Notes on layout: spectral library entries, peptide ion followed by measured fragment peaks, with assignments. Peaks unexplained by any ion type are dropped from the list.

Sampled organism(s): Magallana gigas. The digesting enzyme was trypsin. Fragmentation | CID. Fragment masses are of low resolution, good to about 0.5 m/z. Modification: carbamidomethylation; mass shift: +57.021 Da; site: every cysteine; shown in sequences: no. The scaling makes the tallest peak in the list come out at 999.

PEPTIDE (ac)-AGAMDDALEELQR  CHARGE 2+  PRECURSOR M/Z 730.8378
[242.2, 60] [b3]
[303.2, 115] [y2]
[373.2, 43] [b4]
[416.4, 130] [y3]
[488.2, 32] [b5]
[528.2, 50] [y4-NH3]
[545.3, 446] [y4]
[546.3, 30] [y4+i]
[603.2, 103] [b6]
[674.3, 999] [y5]
[675.4, 87] [y5+i]
[721.9, 387] [parent-H2O²⁺]
[787.3, 552] [y6 or b8]
[840.4, 67] [y7-H2O]
[858.4, 78] [y7]
[916.3, 300] [b9]
[917.4, 52] [b9+i]
[955.4, 28] [y8-H2O]
[973.4, 96] [y8]
[1045.3, 195] [b10]
[1046.3, 67] [b10+i]
[1088.5, 178] [y9]
[1089.6, 31] [y9+i]
[1158.4, 383] [b11]
[1159.4, 93] [b11+i]
[1219.5, 76] [y10]
[1286.5, 80] [b12]
[1287.5, 27] [b12+i]
Conf.: firm

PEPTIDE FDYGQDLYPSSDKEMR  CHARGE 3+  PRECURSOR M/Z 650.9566
[263.2, 59] [b2]
[426.2, 57] [b3]
[475.4, 185] [y8²⁺]
[556.9, 182] [y9²⁺]
[563.7, 261] [y14³⁺]
[613.6, 130] [y10²⁺]
[637.3, 65] [b11²⁺]
[671.1, 258] [y11²⁺]
[735.0, 177] [y12²⁺]
[763.6, 593] [y13²⁺]
[845.1, 999] [y14²⁺]
[902.6, 176] [y15²⁺]
Conf.: firm